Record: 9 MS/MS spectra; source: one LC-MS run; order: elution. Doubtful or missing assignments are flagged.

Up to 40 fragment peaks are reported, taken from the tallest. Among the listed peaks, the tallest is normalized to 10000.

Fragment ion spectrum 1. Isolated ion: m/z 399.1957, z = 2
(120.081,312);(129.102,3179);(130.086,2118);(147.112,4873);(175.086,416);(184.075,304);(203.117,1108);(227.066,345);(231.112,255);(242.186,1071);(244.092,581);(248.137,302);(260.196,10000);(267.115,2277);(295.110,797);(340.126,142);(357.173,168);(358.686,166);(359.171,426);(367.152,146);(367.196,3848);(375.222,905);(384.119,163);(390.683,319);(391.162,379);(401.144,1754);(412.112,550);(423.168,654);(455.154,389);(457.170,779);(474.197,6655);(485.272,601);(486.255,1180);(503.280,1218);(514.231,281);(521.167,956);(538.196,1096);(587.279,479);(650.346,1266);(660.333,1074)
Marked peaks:
| m/z | ion |
|---|---|
| 120.081 | F immonium |
| 129.102 | y1-H2O |
| 130.086 | y1-NH3 |
| 147.112 | y1 |
| 231.112 | b2-CH4SO |
| 242.186 | y2-H2O |
| 244.092 | int. QD |
| 260.196 | y2 |
| 267.115 | a2 |
| 295.110 | b2 |
| 357.173 | int. QDI |
| 359.171 | b3-CH4SO |
| 367.196 | prec-CH4SO(2+) |
| 375.222 | y3 |
| 390.683 | prec-NH3(2+) |
| 391.162 | int. FQD |
| 423.168 | b3 |
| 474.197 | b4-CH4SO |
| 485.272 | y4-H2O |
| 486.255 | y4-NH3 |
| 503.280 | y4 |
| 521.167 | b4-NH3 |
| 538.196 | b4 |
| 587.279 | b5-CH4SO |
| 650.346 | y5 |
ID: M(ox)FQDIK, 99%
Elemental formula: C35H56N8O11S
Calculated monoisotopic mass: 796.3789 Da
Residues the ladder does not order: none

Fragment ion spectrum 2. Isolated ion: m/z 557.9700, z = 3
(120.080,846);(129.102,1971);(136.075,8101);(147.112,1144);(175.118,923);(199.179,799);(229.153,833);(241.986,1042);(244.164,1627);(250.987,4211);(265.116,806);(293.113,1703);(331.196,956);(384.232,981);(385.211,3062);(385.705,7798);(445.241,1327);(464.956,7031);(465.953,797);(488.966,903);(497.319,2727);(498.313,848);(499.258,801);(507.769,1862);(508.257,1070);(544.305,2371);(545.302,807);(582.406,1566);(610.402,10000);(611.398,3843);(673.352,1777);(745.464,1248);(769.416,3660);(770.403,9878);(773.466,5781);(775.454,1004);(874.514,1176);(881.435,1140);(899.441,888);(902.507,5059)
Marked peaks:
| m/z | ion |
|---|---|
| 129.102 | y1-H2O |
| 136.075 | Y immonium |
| 147.112 | y1 |
| 244.164 | y2 |
| 265.116 | int. YE-CO |
| 293.113 | int. YE |
| 331.196 | y3 |
| 384.232 | b3 |
| 385.705 | y7(2+) |
| 445.241 | y4 |
| 497.319 | b4 |
| 544.305 | y5 |
| 582.406 | a5 |
| 610.402 | b5 |
| 673.352 | y6 |
| 770.403 | y7 |
| 773.466 | b6 |
| 874.514 | a7 |
| 881.435 | y8-H2O |
| 899.441 | y8 |
| 902.507 | b7 |
ID: RQVLLYEPQ(deam)VNSPK, 98%
Elemental formula: C75H122N20O23
Calculated monoisotopic mass: 1670.8992 Da
Residues the ladder does not order: R1-V3

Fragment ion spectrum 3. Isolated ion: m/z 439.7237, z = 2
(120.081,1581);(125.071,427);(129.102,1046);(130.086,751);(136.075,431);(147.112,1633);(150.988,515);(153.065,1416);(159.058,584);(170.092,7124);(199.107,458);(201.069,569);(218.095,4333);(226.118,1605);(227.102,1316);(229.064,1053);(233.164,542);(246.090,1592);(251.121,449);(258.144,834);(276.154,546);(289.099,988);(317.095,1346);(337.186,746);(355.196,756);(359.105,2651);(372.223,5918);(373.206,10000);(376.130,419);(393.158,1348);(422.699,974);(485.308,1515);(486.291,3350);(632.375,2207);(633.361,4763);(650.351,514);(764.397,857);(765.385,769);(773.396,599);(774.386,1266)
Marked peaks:
| m/z | ion |
|---|---|
| 120.081 | F immonium |
| 129.102 | y1-H2O |
| 130.086 | y1-NH3 |
| 147.112 | y1 |
| 199.107 | int. PQ(deam)-CO |
| 218.095 | a2 |
| 227.102 | int. PQ(deam) |
| 229.064 | b2-NH3 |
| 246.090 | b2 |
| 258.144 | y2-H2O |
| 276.154 | y2 |
| 355.196 | y3-H2O |
| 373.206 | y3 |
| 376.130 | b3-NH3 |
| 393.158 | b3 |
| 486.291 | y4 |
| 633.361 | y5 |
| 764.397 | y6 |
ID: NMFLPQ(deam)K, 99%
Elemental formula: C40H63N9O11S
Calculated monoisotopic mass: 877.4368 Da
Residues the ladder does not order: none

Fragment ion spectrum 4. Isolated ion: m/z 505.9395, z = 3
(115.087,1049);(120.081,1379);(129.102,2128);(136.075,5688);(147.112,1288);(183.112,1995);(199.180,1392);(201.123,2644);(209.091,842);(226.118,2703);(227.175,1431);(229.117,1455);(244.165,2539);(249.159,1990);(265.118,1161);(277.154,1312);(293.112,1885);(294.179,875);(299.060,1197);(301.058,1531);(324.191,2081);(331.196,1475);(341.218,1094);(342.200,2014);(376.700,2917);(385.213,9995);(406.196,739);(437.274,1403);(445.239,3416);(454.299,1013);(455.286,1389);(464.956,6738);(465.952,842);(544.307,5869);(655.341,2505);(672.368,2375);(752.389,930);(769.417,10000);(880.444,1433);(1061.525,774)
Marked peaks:
| m/z | ion |
|---|---|
| 129.102 | y1-H2O |
| 136.075 | Y immonium |
| 147.112 | y1 |
| 199.180 | int. LL-CO |
| 201.123 | a2 |
| 226.118 | int. PQ |
| 227.175 | int. LL |
| 229.117 | b2 |
| 244.165 | y2 |
| 249.159 | int. LY-CO |
| 265.118 | int. YE-CO |
| 277.154 | int. LY |
| 293.112 | int. YE |
| 324.191 | b3-H2O |
| 331.196 | y3 |
| 342.200 | b3 |
| 376.700 | y7-NH3(2+) |
| 385.213 | y7(2+) |
| 406.196 | int. LYE |
| 437.274 | b4-H2O |
| 445.239 | y4 |
| 455.286 | b4 |
| 544.307 | y5 |
| 655.341 | y6-NH3 |
| 672.368 | y6 |
| 752.389 | y7-NH3 |
| 769.417 | y7 |
| 880.444 | y8-H2O |
| 1061.525 | y9 |
ID: Q(deam)VLLYEPQVNSPK, 99%
Elemental formula: C69H110N16O22
Calculated monoisotopic mass: 1514.7981 Da
Residues the ladder does not order: Q1-V2, Y5-E6

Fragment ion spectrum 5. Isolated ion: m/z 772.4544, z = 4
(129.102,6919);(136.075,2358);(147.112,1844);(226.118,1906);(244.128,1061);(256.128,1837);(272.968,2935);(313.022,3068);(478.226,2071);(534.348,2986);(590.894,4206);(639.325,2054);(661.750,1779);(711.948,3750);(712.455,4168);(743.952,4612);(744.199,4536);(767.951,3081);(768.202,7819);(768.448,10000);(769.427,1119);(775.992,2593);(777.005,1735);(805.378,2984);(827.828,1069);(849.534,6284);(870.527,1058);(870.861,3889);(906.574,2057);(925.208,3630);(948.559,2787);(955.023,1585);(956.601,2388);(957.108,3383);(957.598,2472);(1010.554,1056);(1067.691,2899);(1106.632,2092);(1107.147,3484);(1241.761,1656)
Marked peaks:
| m/z | ion |
|---|---|
| 129.102 | y1-H2O |
| 136.075 | Y immonium |
| 147.112 | y1 |
| 226.118 | b2-H2O |
| 244.128 | b2 |
| 478.226 | b4 |
| 534.348 | y10(2+) |
| 590.894 | y11(2+) |
| 661.750 | y18(3+) |
| 711.948 | y13(2+) |
| 712.455 | y13(2+) isotope |
| 767.951 | prec-H2O(4+) |
| 768.202 | prec-NH3(4+) |
| 768.448 | prec-NH3(4+) isotope |
| 775.992 | y14(2+) |
| 827.828 | y23(3+) |
| 849.534 | y15(2+) |
| 870.527 | y24(3+) |
| 948.559 | y26(3+) |
| 956.601 | y17(2+) |
| 957.108 | y17(2+) isotope |
| 1010.554 | b18(2+) |
| 1067.691 | y10 |
ID: DKAYKAVVNDATIFKLELPLKQKGVGLK, 90%
Elemental formula: C143H240N36O39
Calculated monoisotopic mass: 3085.7903 Da
Residues the ladder does not order: D1-K2, A3-Y4, A6-D10, T12-I13, L16-E17, P19-L27

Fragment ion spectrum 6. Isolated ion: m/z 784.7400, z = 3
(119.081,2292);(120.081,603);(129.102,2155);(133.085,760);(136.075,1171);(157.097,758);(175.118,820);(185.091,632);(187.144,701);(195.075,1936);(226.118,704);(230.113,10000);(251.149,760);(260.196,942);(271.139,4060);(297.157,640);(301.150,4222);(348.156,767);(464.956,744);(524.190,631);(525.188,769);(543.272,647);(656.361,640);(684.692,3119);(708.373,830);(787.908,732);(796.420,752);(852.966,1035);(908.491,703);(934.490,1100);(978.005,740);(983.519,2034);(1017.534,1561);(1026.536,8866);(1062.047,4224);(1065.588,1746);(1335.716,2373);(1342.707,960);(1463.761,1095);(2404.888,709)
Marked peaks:
| m/z | ion |
|---|---|
| 120.081 | F immonium |
| 129.102 | y1-H2O |
| 260.196 | y2 |
| 656.361 | b12-H2O(2+) |
| 1335.716 | y10 |
ID: (carb)-ADAPKGTVSFRRQSWFQSLK, 60%

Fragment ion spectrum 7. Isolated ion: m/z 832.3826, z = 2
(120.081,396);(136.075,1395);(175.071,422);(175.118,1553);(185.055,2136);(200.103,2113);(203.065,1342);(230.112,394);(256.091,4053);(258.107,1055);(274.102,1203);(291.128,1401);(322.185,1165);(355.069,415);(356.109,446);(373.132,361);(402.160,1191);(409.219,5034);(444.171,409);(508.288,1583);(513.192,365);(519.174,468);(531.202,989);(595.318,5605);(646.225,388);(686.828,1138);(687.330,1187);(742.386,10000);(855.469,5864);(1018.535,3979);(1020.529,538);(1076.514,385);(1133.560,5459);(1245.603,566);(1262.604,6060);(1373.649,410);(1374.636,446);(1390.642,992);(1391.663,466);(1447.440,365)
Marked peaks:
| m/z | ion |
|---|---|
| 120.081 | F immonium |
| 136.075 | Y immonium |
| 175.071 | a2 |
| 175.118 | y1 |
| 185.055 | b2-H2O |
| 200.103 | int. AQ |
| 203.065 | b2 |
| 230.112 | int. QE-CO |
| 256.091 | b3-H2O |
| 258.107 | int. QE |
| 274.102 | b3 |
| 322.185 | y2 |
| 373.132 | int. QED |
| 402.160 | b4 |
| 409.219 | y3 |
| 444.171 | int. AQED |
| 508.288 | y4 |
| 513.192 | b5-H2O |
| 531.202 | b5 |
| 595.318 | y5 |
| 646.225 | b6 |
| 686.828 | y11-H2O(2+) |
| 687.330 | y11-H2O(2+) isotope |
| 742.386 | y6 |
| 855.469 | y7 |
| 1018.535 | y8 |
| 1133.560 | y9 |
| 1262.604 | y10 |
| 1373.649 | y11-NH3 |
| 1390.642 | y11 |
ID: DSAQEDYLFSVSFR, 99%
Elemental formula: C74H106N18O26
Calculated monoisotopic mass: 1662.7526 Da
Residues the ladder does not order: D1-S2

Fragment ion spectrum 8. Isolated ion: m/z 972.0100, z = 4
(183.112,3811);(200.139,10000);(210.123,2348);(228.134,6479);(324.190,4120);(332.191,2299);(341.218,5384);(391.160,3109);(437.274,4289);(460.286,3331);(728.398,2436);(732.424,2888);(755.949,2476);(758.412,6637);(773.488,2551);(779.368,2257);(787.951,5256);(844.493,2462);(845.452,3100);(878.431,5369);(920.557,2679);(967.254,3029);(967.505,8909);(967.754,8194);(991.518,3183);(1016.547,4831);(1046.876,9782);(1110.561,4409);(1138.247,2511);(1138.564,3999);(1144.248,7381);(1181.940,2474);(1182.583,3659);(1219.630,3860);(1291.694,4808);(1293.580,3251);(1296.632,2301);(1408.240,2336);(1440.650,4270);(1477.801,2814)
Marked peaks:
| m/z | ion |
|---|---|
| 200.139 | a2 |
| 210.123 | b2-H2O |
| 228.134 | b2 |
| 324.190 | b3-NH3 |
| 332.191 | y3 |
| 341.218 | b3 |
| 437.274 | b4-NH3 |
| 460.286 | y4 |
| 728.398 | b6-H2O |
| 773.488 | y7 |
| 920.557 | y8 |
| 967.254 | prec-H2O(4+) |
| 967.505 | prec-NH3(4+) |
| 967.754 | prec-NH3(4+) isotope |
| 1046.876 | y28(3+) |
| 1144.248 | y30(3+) |
| 1181.940 | y31(3+) |
| 1219.630 | y32(3+) |
| 1291.694 | y11 |
| 1477.801 | y13 |
ID: QVLLYEPQVNSPKDFTEGTLFSVNQEFSLIKNAK selected as M+1, 85%
Elemental formula: C177H275N43O55
Calculated monoisotopic mass: 3883.0044 Da
Residues the ladder does not order: Q1-V2, Y5-E6, P7-F21, S22-V23, N24-E26, S28-I30, N32-K34

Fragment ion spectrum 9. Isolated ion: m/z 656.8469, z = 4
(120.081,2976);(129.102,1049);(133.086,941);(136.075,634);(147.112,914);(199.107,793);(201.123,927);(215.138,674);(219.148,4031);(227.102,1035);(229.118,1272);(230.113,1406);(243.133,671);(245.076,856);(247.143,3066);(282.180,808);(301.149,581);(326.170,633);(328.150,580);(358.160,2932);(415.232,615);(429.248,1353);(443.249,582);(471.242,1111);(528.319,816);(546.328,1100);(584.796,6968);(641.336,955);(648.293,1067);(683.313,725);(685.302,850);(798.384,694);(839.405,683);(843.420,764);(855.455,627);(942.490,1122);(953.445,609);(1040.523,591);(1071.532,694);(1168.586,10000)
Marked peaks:
| m/z | ion |
|---|---|
| 120.081 | F immonium |
| 129.102 | y1-H2O |
| 136.075 | Y immonium |
| 147.112 | y1 |
| 199.107 | int. PT |
| 201.123 | int. SL |
| 215.138 | int. EL-CO |
| 219.148 | a2 |
| 227.102 | int. PE |
| 229.118 | int. DL |
| 243.133 | int. EL |
| 245.076 | int. ED |
| 247.143 | b2 |
| 326.170 | int. PEV |
| 328.150 | int. PTE |
| 358.160 | int. LED |
| 415.232 | b4-H2O |
| 471.242 | int. LEDL |
| 528.319 | b5-H2O |
| 546.328 | b5 |
| 584.796 | y9(2+) |
| 641.336 | y10(2+) |
| 685.302 | int. PTELED |
| 843.420 | y6 |
| 855.455 | b8-H2O |
| 942.490 | y7 |
| 1071.532 | y8 |
| 1168.586 | y9 |
ID: VFVSLPTELEDLIPEVEEFYKK, 90%
Elemental formula: C124H190N24O38
Calculated monoisotopic mass: 2623.3673 Da
Residues the ladder does not order: V1-F2, V3-L5, P6-L12, E17-K21

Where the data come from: The analysed material came from Homo sapiens. The peptides come from proteins digested with trypsin. Spectra were acquired by HCD fragmentation.